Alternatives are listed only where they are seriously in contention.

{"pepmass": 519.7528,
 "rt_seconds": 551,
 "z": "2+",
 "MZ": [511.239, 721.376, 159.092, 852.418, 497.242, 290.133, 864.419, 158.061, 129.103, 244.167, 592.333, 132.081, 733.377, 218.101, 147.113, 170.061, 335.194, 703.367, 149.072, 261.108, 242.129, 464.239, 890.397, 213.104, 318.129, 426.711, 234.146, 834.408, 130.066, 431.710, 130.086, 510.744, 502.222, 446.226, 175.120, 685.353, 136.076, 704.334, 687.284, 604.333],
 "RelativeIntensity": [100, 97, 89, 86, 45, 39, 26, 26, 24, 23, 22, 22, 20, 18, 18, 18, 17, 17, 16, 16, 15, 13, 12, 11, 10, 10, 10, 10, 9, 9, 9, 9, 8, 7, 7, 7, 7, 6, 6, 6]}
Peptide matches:
1) WMEKETSK: 0.99
Calculated monoisotopic mass: 1037.4852 Da
Mass error: +5.6 ppm
Explained intensity: 64%
Cleavages seen: 7 of 7
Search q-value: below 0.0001
Protein match: Glycolate oxidase, subunit GlcD (glcD, Q726S9)
Residues: 427-434
Precursor neutral mass: 1037.491 Da
Fragment annotation:
511.239 → parent-NH3++
721.376 → y6
159.092 → W immonium
852.418 → y7
290.133 → a2
129.103 → y1-H2O
592.333 → y5
147.113 → y1
335.194 → y3
703.367 → y6-H2O
464.239 → y4
318.129 → b2
426.711 → y7++
234.146 → y2
834.408 → y7-H2O
130.086 → y1-NH3
510.744 → parent-H2O++
446.226 → y4-H2O
687.284 → b5-NH3

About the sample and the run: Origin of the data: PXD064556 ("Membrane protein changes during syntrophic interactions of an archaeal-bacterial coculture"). Species listed for the study: Nitratidesulfovibrio vulgaris str. Hildenborough and Methanococcus maripaludis S2. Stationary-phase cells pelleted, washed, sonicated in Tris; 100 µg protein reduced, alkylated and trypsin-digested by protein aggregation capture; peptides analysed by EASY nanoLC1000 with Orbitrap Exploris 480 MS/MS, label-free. Experimental condition: material: whole cells; medium: CCMA medium, anaerobic, 37 °C; time: stationary phase. The digesting enzyme was trypsin. The spectra come from Orbitrap Exploris 480, and fragmentation was by HCD.